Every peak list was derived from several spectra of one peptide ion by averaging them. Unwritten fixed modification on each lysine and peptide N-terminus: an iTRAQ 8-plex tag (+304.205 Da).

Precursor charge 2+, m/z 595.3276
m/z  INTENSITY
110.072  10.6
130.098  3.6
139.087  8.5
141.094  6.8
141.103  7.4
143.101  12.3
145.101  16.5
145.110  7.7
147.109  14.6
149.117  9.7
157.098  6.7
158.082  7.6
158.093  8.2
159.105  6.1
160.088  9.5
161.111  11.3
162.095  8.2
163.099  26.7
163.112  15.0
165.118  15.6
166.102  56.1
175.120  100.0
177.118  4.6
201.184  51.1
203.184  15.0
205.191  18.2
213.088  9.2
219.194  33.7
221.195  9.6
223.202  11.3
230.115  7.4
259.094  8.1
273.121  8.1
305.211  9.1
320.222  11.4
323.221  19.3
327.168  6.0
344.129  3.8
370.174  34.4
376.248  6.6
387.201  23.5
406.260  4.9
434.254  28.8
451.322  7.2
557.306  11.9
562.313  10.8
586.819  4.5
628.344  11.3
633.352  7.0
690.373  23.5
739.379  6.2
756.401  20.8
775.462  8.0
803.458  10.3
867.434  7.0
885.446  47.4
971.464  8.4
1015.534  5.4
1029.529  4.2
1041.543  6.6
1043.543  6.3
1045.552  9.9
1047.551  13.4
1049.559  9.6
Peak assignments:
y1-NH3+	158.09
y1+	175.12
y2-NH3+	273.12
intact tag	305.21
y3-NH3+	370.17
y3+	387.20
a1+	406.26
b1+	434.25
y5+	557.31
b2+	562.31
parent-NH3++	586.82
y6+	628.34
b3+	633.35
b4+	690.37
y7-NH3+	739.38
y7+	756.40
a5+	775.46
b5+	803.46
b7+	1015.53
Best candidate: EQAGIPDR
P(correct): 99%
Modified residues: only the fixed ones; Calculated monoisotopic mass: 1188.6406 Da; Cleavages seen: 6 of 7

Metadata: Sample source (organism): Escherichia coli. Fragmentation was carried out by HCD.